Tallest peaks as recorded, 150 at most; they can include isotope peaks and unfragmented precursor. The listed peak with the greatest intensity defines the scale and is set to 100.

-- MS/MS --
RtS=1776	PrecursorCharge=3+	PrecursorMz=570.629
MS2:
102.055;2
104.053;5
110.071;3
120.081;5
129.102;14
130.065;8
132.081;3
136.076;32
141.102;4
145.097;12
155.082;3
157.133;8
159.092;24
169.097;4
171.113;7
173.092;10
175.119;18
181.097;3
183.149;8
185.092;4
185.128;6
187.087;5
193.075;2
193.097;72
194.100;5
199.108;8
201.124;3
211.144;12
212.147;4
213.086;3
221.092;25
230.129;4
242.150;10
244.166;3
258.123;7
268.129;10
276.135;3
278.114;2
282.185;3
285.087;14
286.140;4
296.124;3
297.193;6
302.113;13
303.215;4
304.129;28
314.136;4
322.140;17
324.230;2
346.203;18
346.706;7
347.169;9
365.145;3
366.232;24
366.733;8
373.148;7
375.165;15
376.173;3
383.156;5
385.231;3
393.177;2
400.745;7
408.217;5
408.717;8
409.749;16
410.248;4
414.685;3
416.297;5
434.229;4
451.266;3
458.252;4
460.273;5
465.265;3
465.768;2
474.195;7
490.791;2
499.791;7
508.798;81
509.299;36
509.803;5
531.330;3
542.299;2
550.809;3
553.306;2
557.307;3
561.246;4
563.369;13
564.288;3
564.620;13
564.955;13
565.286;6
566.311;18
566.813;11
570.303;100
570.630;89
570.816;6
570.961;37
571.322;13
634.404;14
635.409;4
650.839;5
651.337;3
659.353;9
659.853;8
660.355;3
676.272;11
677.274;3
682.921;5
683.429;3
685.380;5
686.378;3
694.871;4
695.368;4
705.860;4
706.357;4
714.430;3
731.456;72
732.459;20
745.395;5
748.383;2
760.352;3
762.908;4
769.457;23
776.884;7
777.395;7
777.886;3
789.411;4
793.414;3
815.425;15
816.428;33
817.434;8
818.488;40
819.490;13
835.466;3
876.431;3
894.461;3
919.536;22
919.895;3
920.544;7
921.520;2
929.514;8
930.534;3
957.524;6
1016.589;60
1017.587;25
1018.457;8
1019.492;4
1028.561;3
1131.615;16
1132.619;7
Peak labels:
175.119  y1 +R
303.215  y2 +K
416.297  y3 +I
563.369  y4 +F
282.185  y4(2+)
634.404  y5 +A
731.456  y6 +P
366.232  y6(2+)
818.488  y7 +S
409.749  y7(2+)
919.536  y8 +T
460.273  y8(2+)
1016.589  y9 +P
508.798  y9(2+)
1131.615  y10 +D
566.311  y10(2+)
659.353  y11(2+) +W
694.871  y12(2+) +A
745.395  y13(2+) +T
221.092  b2 +GY
322.140  b3 +T
393.177  b4 +A
714.430  y6-NH3
400.745  y7-H2O(2+)
451.266  y8-H2O(2+)
499.791  y9-H2O(2+)
557.307  y10-H2O(2+)
650.839  y11-NH3(2+)
304.129  b3-H2O
375.165  b4-H2O
561.246  b5-H2O
676.272  b6-H2O
193.097  a2
564.620  prec-H2O(3+)
570.630  prec(3+)
141.102  internal PA-CO
145.097  internal TA-CO
155.082  internal TA-H2O
169.097  internal PA
171.113  internal PT-CO
173.092  internal TA
181.097  internal PT-H2O
185.092  internal SP
199.108  internal PT
213.086  internal DP
230.129  internal AW-CO
258.123  internal AW
268.129  internal PTS-H2O
286.140  internal PTS
296.124  internal DPT-H2O
302.113  internal WD
314.136  internal DPT
373.148  internal AWD
474.195  internal TAWD
120.081  imm(F)
136.076  imm(Y)
159.092  imm(W)
194.100  a2 isotope
366.733  y6(2+) isotope
410.248  y7(2+) isotope
509.299  y9(2+) isotope
509.803  y9(2+) 2nd isotope
564.955  prec-H2O(3+) isotope
565.286  prec-H2O(3+) 2nd isotope
566.813  y10(2+) isotope
570.961  prec(3+) isotope
635.409  y5 isotope
651.337  y11-NH3(2+) isotope
659.853  y11(2+) isotope
660.355  y11(2+) 2nd isotope
677.274  b6-H2O isotope
695.368  y12(2+) isotope
732.459  y6 isotope
819.490  y7 isotope
920.544  y8 isotope
1017.587  y9 isotope
1132.619  y10 isotope
Potential peptides: {"GYTAWDPTSPAFIKR": 0.99}
Modified residues: none | Molecular formula: C80H116N20O22 | Monoisotopic mass: 1708.8573 Da | Intensity explained: 69% | Backbone bonds with an ion: 13 of 14 | Neutral mass: 1708.865 Da

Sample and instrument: Sample source (organism): Akkermansia muciniphila ATCC BAA-835. Conditions of this sample: strain: MucT (ATCC BAA-835); material: cells; medium: basal medium; treatment: vehicle control; time: 21 h. The sample was digested using trypsin. Setup: Orbitrap Exploris 480, HCD.